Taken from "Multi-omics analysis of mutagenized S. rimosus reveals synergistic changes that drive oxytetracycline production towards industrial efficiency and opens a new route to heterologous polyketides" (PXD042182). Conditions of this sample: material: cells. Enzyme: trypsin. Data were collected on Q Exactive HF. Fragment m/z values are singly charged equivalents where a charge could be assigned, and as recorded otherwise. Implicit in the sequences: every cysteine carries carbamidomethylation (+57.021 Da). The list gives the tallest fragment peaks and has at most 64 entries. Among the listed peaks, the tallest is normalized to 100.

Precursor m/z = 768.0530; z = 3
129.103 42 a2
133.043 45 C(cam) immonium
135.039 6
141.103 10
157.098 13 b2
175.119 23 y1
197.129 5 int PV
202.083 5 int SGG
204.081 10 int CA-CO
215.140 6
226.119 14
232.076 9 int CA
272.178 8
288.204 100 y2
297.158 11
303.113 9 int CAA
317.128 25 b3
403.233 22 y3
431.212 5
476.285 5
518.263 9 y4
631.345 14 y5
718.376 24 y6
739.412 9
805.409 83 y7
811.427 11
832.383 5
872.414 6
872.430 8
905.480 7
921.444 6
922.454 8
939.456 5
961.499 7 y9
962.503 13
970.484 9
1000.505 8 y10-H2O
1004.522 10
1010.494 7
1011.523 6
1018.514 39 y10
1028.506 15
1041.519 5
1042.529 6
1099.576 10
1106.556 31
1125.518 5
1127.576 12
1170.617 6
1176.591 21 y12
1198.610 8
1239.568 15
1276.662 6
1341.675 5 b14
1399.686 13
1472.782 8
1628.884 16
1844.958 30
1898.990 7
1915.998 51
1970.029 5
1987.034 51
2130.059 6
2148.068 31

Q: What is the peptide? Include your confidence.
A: GVCAATDRPVVASGGVSSLDDLR
Conf.: 0.99

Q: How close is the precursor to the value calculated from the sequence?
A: The calculated m/z comes out at 768.0534, for an error of -0.5 ppm.